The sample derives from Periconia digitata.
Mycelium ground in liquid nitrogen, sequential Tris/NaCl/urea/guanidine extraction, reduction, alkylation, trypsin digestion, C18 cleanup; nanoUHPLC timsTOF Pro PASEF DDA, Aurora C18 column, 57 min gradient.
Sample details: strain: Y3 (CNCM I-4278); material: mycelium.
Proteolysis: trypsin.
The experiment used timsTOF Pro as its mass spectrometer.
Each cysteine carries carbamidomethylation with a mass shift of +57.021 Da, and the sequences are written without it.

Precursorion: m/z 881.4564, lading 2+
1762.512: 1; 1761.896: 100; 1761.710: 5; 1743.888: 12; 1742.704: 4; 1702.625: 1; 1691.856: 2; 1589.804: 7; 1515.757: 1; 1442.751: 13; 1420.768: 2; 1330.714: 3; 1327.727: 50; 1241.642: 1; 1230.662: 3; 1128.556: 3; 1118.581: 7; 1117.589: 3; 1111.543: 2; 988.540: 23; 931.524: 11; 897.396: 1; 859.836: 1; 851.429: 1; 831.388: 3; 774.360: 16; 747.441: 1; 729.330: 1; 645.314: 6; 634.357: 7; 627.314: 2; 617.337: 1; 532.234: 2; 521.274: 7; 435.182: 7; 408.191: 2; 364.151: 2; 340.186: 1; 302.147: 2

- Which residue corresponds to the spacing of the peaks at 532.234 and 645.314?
  Gap 113.080: leucine or isoleucine (L/I), residue mass 113.084.

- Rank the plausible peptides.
  ATFDPIEGPSIILCTK [99%]

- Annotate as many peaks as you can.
  - b3-H2O, 302.147
- int PIE, 340.186
- int TFD, 364.151
- y3, 408.191
- b4, 435.182
- y4, 521.274
- b5, 532.234
- y5-NH3, 617.337
- b6-H2O, 627.314
- y5, 634.357
- b6, 645.314
- y6, 747.441
- b7, 774.360
- b8, 831.388
- y8, 931.524
- y9, 988.540
- y10, 1117.589
- b11, 1128.556
- y11, 1230.662
- b12, 1241.642
- y12, 1327.727
- y13, 1442.751
- y14, 1589.804
- parent, 1761.896

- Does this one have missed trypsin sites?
  No, none.

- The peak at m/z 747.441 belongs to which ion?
  The ion observed at m/z 747.441 is y6. It represents the last 6 residues (IILCTK), charge 1+.

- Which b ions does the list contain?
  b4, b5, b6, b7, b8, b11 and b12.

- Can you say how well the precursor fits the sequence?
  With a calculated m/z of 881.4582, the error comes to -2.1 ppm.